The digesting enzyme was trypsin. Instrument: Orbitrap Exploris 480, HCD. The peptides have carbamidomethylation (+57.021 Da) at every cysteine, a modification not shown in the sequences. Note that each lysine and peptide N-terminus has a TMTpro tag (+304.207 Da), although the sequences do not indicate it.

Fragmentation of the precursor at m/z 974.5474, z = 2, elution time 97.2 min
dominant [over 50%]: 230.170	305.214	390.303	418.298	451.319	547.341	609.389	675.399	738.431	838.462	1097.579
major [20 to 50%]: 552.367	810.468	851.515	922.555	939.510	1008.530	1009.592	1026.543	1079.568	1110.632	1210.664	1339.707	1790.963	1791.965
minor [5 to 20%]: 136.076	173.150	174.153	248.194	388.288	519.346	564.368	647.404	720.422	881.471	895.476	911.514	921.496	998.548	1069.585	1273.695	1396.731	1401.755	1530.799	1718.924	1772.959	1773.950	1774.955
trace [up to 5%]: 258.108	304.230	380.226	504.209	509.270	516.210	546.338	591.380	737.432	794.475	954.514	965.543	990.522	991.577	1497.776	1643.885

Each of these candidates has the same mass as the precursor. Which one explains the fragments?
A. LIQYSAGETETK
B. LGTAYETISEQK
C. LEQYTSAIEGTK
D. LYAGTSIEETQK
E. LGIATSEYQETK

LEQYTSAIEGTK (C). Matched fragment ions of the b and y series: 7 for A, 8 for B, 22 for C, 5 for D and 6 for E.

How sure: 0.99
Annotation:
- b1, 418.30
- y3, 609.39
- b3, 675.40
- b2, 547.34
- y4, 738.43
- b4, 838.46
- cleaved tag, 305.21
- y1, 451.32
- a1, 390.30
- b7, 1097.58
- b5, 939.51
- b6, 1026.54
- y5, 851.52
- b8, 1210.66
- b7-H2O, 1079.57
- a4, 810.47
- y8, 1110.63
- b9, 1339.71
- y7, 1009.59
- b6-H2O, 1008.53
- y2, 552.37
- y6, 922.56
- a3, 647.40
- a2, 519.35
- y4-H2O, 720.42
- y9, 1273.70
- a7, 1069.59
- imm(Y), 136.08
- a6, 998.55
- y11, 1530.80
- a5, 911.51
- b5-H2O, 921.50
- y10, 1401.76
- b10, 1396.73
- y7-H2O, 991.58
- EQ internal, 258.11
- p-H2O++, 965.54
- y3-H2O, 591.38
- b11, 1497.78